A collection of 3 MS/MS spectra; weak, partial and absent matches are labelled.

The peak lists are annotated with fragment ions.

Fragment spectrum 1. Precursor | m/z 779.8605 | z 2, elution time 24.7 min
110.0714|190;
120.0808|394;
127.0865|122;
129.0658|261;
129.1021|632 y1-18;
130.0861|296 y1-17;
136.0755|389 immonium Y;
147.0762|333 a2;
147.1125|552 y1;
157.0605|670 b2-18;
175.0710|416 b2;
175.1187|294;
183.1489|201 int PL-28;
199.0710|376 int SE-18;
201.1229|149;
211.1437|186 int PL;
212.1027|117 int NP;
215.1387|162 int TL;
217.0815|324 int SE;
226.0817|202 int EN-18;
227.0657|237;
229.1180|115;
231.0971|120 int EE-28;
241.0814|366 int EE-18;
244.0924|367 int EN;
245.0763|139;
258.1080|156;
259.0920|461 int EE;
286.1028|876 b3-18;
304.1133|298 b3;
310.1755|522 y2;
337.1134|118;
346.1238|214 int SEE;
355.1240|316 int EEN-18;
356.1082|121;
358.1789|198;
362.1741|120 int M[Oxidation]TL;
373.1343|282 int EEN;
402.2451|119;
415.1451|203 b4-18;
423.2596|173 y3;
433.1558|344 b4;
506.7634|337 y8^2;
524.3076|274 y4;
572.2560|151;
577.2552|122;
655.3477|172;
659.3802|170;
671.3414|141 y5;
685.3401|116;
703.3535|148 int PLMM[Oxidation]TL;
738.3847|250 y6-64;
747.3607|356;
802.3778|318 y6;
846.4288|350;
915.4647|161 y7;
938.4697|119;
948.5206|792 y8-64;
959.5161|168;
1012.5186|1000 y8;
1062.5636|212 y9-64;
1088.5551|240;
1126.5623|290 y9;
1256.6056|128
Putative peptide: SSEENPLMM[Oxidation]TLYK [0.50]; SSEENPLM[Oxidation]MTLYK [0.45]
Protein's organism: Acetivibrio thermocellus

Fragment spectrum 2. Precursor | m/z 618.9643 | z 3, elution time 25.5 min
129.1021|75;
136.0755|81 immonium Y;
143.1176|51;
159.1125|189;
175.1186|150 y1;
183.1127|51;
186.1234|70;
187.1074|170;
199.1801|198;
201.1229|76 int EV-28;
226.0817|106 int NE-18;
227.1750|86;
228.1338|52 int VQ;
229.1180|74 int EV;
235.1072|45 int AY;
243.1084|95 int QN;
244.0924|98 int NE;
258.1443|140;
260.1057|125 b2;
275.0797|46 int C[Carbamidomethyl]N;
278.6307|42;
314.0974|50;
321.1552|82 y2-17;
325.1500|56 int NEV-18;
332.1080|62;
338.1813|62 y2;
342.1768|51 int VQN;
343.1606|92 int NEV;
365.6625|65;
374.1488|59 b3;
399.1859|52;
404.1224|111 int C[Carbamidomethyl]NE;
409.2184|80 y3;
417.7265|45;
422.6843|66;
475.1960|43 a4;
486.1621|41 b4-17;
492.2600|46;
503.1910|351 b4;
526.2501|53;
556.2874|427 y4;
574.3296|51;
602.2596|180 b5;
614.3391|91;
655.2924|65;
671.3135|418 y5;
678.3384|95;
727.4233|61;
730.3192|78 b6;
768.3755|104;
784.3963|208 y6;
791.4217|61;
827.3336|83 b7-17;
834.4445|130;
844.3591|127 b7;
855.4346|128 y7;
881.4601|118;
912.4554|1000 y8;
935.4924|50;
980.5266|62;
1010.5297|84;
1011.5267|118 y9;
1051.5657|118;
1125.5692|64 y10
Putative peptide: VC[Carbamidomethyl]NEVQNVGAIDFAYR [0.99]
Modifications: carbamidomethylation on C2
Backbone bonds with an ion: 14 of 15
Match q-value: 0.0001
Protein's organism: Acetivibrio thermocellus

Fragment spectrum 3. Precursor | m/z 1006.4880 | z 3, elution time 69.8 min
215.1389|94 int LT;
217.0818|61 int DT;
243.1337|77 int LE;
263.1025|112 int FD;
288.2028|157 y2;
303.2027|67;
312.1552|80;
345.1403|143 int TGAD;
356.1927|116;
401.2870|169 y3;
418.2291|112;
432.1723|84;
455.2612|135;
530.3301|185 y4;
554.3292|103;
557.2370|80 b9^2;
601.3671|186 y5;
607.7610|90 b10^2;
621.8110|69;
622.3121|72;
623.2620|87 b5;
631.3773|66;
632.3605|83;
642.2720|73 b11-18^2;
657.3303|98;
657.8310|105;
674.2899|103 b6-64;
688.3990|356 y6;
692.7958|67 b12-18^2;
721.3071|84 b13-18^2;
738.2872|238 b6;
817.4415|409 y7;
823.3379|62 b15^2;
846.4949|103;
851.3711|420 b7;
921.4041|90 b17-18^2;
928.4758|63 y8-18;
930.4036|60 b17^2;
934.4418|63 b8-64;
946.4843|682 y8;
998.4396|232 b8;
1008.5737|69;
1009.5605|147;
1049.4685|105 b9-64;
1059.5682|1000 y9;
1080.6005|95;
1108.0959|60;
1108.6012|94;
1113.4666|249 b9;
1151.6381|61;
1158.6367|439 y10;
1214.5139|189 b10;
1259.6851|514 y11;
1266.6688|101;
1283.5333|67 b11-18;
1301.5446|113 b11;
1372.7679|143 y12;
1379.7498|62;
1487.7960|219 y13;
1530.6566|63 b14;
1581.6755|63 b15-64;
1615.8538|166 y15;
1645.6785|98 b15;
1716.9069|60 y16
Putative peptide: RM[Oxidation]GFDDIFDTSTGADLTVLEESAELLR [0.99]
Modifications: oxidation on M2
Backbone bonds with an ion: 20 of 26
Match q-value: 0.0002
Protein's organism: Acetivibrio thermocellus

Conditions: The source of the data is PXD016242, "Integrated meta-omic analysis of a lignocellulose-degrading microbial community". enzyme=trypsin. Precursors were fragmented using HCD; instrument: Q Exactive.